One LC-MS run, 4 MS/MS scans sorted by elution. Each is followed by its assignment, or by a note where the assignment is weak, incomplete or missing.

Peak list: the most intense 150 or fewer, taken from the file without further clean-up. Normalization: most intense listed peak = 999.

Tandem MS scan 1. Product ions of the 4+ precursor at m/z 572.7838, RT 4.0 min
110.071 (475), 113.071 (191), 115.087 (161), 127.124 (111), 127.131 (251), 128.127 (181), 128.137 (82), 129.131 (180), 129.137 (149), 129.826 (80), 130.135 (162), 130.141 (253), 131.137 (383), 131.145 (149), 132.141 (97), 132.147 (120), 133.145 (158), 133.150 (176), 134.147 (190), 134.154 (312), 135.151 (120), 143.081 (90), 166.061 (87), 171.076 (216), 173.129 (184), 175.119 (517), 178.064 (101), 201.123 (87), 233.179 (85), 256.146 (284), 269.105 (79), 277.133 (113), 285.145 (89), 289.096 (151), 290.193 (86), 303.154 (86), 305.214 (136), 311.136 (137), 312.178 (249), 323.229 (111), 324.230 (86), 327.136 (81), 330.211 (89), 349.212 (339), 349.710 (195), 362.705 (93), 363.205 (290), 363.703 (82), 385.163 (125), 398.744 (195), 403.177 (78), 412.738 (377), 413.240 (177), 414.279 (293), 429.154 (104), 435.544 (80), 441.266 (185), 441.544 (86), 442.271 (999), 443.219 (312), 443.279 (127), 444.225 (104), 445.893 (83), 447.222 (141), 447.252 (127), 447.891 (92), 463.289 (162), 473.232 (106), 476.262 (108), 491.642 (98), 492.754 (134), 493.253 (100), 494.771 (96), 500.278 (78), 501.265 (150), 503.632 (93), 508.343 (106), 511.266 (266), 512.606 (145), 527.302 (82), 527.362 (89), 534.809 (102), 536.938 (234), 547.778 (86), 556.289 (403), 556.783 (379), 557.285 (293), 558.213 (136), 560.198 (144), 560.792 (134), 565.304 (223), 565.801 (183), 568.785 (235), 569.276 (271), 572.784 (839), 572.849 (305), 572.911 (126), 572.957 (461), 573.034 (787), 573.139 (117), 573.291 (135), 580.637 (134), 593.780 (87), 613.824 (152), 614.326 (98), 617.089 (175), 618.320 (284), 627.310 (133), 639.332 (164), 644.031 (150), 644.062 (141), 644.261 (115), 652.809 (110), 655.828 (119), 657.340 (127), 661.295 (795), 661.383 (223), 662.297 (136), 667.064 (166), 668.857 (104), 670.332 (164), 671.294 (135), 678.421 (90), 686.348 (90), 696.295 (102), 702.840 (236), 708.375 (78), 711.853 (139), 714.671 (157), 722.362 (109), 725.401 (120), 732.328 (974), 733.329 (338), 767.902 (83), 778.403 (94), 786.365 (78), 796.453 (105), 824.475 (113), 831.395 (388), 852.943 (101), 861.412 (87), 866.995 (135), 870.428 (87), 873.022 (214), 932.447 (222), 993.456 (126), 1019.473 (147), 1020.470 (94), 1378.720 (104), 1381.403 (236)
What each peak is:
immonium H: 110.07
reporter ion: 127.12
reporter ion: 127.13
reporter ion: 128.13
reporter ion: 128.14
reporter ion: 129.13
reporter ion: 129.14
reporter ion: 130.14
reporter ion: 130.14
reporter ion: 131.14
reporter ion: 131.15
reporter ion: 132.14
reporter ion: 132.15
reporter ion: 133.15
reporter ion: 133.15
reporter ion: 134.15
reporter ion: 134.15
reporter ion: 135.15
y1+: 175.12
tag ion: 305.21
y2+: 312.18
b3++: 363.21
b3++ isotope: 363.70
b4++: 412.74
b4++ isotope: 413.24
a1+: 414.28
y11+++: 435.54
b1+: 442.27
y3+: 443.22
b1+ isotope: 443.28
y3+ isotope: 444.23
b5++: 492.75
b5++ isotope: 493.25
p++++: 572.78
y5-NH3+: 644.26
y11++: 652.81
y5+: 661.30
y5+ isotope: 662.30
b8-NH3++: 670.33
b3+: 725.40
y6+: 732.33
y6+ isotope: 733.33
b4+: 824.48
y7+: 831.40
y8+: 932.45
y9+: 1019.47
y9+ isotope: 1020.47
Leading candidate: (tmtpro)-HPWVC(cam)Q(deam)RSTVASMMHR (prob. 85%) or other (prob. 15%)

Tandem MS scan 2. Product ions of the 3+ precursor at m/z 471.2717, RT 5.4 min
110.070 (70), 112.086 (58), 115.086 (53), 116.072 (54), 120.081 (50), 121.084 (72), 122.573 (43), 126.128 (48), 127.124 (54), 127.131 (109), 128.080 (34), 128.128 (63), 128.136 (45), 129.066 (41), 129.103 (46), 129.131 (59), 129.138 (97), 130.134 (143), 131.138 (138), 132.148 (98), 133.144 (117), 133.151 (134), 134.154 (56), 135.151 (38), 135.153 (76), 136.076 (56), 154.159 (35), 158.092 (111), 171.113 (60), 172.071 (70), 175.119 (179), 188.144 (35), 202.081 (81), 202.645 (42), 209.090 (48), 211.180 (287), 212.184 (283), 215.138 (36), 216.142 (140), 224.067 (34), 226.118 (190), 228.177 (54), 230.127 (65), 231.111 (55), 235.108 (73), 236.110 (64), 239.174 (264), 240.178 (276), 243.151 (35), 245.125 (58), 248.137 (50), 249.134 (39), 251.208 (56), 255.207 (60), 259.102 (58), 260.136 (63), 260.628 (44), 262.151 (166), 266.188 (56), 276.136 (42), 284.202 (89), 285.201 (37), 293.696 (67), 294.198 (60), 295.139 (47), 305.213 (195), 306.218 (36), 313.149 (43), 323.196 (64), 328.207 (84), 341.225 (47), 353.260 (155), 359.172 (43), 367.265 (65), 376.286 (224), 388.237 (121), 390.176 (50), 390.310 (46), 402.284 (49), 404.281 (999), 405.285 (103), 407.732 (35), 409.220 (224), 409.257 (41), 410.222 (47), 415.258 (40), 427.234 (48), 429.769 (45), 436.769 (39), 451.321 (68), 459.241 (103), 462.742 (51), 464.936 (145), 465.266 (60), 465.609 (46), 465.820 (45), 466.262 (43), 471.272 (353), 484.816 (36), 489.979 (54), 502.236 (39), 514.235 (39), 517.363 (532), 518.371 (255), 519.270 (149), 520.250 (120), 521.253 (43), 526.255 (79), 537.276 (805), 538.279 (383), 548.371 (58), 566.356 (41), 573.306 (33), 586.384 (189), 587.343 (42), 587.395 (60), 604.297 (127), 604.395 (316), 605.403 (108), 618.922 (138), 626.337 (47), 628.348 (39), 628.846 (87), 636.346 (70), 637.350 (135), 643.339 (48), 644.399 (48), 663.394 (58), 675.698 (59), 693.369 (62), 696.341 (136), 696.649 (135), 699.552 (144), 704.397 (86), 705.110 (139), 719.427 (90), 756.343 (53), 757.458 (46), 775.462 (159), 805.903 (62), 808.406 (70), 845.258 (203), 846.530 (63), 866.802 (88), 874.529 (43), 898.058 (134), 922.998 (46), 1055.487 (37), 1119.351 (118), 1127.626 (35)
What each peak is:
immonium R-NH3: 112.09
immonium F: 120.08
y2-H2O++: 122.57
reporter ion: 126.13
reporter ion: 127.12
reporter ion: 127.13
reporter ion: 128.13
reporter ion: 128.14
reporter ion: 129.13
reporter ion: 129.14
reporter ion: 130.13
reporter ion: 131.14
reporter ion: 132.15
reporter ion: 133.14
reporter ion: 133.15
reporter ion: 134.15
reporter ion: 135.15
reporter ion: 135.15
y1-NH3+: 158.09
internal NG: 172.07
y1+: 175.12
internal SN: 202.08
internal FS: 235.11
y2-NH3+: 245.13
internal QF-CO: 248.14
internal SNG: 259.10
y4-H2O++: 260.14
y4-NH3++: 260.63
y2+: 262.15
internal QF: 276.14
tag ion: 305.21
tag ion isotope: 306.22
a1+: 376.29
b1+: 404.28
b1+ isotope: 405.29
y3+: 409.22
y3+ isotope: 410.22
p-H2O+++: 464.94
p-H2O+++ isotope: 465.27
b2+: 517.36
b2+ isotope: 518.37
y4-H2O+: 519.27
y4-NH3+: 520.25
y4-NH3+ isotope: 521.25
y4+: 537.28
y4+ isotope: 538.28
b3-H2O+: 586.38
b3+: 604.40
b3+ isotope: 605.40
y5+: 636.35
y5+ isotope: 637.35
y6+: 693.37
b5-H2O+: 757.46
b5+: 775.46
a6+: 846.53
b6+: 874.53
Leading candidate: (tmtpro)-VLSNGVQFSR picked at isotope +1 (prob. 99%)

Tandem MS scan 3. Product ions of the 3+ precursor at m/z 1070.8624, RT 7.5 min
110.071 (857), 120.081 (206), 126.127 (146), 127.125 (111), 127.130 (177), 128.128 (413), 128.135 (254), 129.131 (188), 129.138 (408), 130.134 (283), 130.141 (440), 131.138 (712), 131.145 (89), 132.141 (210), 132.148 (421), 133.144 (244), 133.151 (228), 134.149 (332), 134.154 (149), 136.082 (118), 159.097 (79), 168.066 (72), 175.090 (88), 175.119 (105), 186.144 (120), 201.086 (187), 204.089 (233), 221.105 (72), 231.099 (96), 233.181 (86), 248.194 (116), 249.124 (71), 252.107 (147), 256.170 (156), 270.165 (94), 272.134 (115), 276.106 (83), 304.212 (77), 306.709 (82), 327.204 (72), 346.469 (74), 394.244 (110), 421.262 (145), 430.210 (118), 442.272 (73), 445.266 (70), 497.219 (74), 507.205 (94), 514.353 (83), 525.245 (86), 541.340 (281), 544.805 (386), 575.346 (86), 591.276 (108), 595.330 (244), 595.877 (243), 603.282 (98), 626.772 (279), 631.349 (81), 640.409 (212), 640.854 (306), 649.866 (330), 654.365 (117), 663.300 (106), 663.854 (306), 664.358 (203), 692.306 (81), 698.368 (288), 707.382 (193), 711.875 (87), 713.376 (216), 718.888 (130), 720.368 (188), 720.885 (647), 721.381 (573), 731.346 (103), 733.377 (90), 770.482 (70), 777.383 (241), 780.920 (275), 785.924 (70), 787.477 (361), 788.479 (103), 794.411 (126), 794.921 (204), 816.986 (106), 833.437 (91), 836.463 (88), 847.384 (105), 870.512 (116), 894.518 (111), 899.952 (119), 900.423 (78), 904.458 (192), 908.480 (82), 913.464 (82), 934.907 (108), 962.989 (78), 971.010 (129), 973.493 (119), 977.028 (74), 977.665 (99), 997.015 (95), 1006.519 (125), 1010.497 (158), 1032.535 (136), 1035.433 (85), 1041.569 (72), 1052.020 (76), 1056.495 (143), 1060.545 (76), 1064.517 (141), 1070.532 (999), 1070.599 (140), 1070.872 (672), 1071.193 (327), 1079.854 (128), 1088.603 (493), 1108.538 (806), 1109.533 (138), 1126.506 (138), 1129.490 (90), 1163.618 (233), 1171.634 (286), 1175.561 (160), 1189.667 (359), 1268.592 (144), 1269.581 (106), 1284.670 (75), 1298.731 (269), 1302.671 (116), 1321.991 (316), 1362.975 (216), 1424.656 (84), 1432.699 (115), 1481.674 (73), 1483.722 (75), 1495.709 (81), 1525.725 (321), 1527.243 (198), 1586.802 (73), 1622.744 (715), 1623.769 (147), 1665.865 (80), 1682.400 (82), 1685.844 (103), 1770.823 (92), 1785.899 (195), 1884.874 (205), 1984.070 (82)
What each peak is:
immonium H: 110.07
immonium F: 120.08
reporter ion: 126.13
reporter ion: 127.13
reporter ion: 127.13
reporter ion: 128.13
reporter ion: 128.14
reporter ion: 129.13
reporter ion: 129.14
reporter ion: 130.13
reporter ion: 130.14
reporter ion: 131.14
reporter ion: 131.15
reporter ion: 132.14
reporter ion: 132.15
reporter ion: 133.14
reporter ion: 133.15
reporter ion: 134.15
reporter ion: 134.15
y1+: 175.12
internal AE: 201.09
internal ET: 231.10
internal FT: 249.12
internal HN: 252.11
y3-NH3+: 272.13
b4++: 394.24
y5-NH3+: 430.21
b1+: 442.27
b2+: 541.34
b7++: 544.81
b8++: 595.33
b3+: 640.41
b9++: 663.85
b9++ isotope: 664.36
b10-H2O++: 711.88
y8+: 720.37
b10++: 720.89
b10++ isotope: 721.38
y9+: 777.38
b4+: 787.48
b4+ isotope: 788.48
b11++: 794.41
y10-NH3+: 847.38
b5-H2O+: 870.51
b14-NH3++: 913.46
b15-NH3++: 962.99
p-H2O+++: 1064.52
p+++: 1070.53
p+++ isotope: 1070.87
b7+: 1088.60
y12+: 1108.54
y12+ isotope: 1109.53
b8-H2O+: 1171.63
b8+: 1189.67
y13+: 1268.59
y15+: 1424.66
y16+: 1525.73
y17+: 1622.74
b13+: 1785.90
Leading candidate: (tmtpro)-HVVFTAETHNFPTGVC(cam)PFSGATTGTGGR picked at isotope +1 (prob. 99%)

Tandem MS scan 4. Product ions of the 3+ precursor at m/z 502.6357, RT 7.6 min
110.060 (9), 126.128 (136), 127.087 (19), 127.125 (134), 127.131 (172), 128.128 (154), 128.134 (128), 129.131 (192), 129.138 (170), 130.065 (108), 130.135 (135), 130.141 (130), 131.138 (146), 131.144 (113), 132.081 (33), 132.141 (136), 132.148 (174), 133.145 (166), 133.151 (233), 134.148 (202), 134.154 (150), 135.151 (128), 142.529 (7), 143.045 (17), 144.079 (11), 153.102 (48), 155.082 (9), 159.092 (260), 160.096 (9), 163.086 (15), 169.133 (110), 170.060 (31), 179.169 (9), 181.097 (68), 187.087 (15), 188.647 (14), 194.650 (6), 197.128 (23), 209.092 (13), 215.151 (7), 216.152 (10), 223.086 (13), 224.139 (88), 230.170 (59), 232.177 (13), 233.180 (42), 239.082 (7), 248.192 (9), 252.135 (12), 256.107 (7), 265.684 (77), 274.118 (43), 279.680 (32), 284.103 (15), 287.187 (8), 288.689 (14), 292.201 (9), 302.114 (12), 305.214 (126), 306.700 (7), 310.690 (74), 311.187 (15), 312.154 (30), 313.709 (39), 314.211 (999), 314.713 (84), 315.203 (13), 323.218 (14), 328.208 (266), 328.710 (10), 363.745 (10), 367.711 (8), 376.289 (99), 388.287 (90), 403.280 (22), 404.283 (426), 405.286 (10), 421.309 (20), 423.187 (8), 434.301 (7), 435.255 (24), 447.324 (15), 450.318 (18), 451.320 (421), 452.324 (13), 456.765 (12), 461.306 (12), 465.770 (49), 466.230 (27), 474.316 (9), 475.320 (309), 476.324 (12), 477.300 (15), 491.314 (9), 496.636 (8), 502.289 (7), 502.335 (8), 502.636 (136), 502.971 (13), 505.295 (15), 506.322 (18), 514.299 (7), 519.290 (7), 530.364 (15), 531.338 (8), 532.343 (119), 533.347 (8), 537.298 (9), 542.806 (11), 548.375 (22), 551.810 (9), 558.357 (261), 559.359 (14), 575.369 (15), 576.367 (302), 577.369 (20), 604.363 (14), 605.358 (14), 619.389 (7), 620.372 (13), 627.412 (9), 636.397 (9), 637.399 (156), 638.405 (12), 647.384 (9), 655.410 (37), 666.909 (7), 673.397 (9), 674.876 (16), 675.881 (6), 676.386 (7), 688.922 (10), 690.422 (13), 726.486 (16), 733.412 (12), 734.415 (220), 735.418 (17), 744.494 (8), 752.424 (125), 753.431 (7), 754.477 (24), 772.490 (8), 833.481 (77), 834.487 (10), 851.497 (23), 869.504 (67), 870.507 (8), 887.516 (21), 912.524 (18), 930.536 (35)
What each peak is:
reporter ion: 126.13
reporter ion: 127.13
reporter ion: 127.13
reporter ion: 128.13
reporter ion: 128.13
reporter ion: 129.13
reporter ion: 129.14
reporter ion: 130.14
reporter ion: 130.14
reporter ion: 131.14
reporter ion: 131.14
reporter ion: 132.14
reporter ion: 132.15
reporter ion: 133.15
reporter ion: 133.15
reporter ion: 134.15
reporter ion: 134.15
reporter ion: 135.15
immonium W: 159.09
immonium W isotope: 160.10
internal PV-CO: 169.13
internal PV: 197.13
internal D(-h2o)W-CO: 256.11
internal D(-h2o)W: 284.10
tag ion: 305.21
y2-NH3++: 310.69
y3++: 367.71
a1+: 376.29
b1+: 404.28
b1+ isotope: 405.29
a2+: 447.32
y1+: 451.32
y1+ isotope: 452.32
y5-H2O++: 456.77
y5++: 465.77
b2+: 475.32
b2+ isotope: 476.32
p-H2O+++: 496.64
p+++: 502.64
p+++ isotope: 502.97
y7-H2O++: 542.81
a3+: 548.38
y7++: 551.81
b3-H2O+: 558.36
b3-H2O+ isotope: 559.36
b3+: 576.37
b3+ isotope: 577.37
y2-H2O+: 619.39
y2-NH3+: 620.37
y2+: 637.40
y2+ isotope: 638.41
b4-H2O+: 655.41
y3+: 734.42
y3+ isotope: 735.42
a5+: 744.49
b5-H2O+: 754.48
b5+: 772.49
y4+: 833.48
y4+ isotope: 834.49
b6-H2O+: 851.50
b6+: 869.50
b6+ isotope: 870.51
y5-H2O+: 912.52
y5+: 930.54
Leading candidate: (tmtpro)-VATPVD(-h2o)WK(tmtpro) (prob. 35%) or other (prob. 65%)

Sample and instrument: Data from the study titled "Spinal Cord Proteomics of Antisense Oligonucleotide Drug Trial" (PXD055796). Organism: Homo sapiens. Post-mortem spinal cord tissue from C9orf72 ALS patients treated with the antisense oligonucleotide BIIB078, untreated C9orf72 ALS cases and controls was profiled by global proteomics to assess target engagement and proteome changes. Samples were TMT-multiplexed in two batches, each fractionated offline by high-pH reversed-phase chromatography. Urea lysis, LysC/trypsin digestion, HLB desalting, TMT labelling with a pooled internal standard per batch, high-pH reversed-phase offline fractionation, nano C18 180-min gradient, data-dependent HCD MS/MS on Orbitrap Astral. The sample: run type: fraction series; material: spinal cord tissue; extract: high-pH reversed-phase peptide fraction; fraction: 06. Proteolysis was carried out with trypsin. Acquisition details: instrument Orbitrap Astral, fragmentation HCD.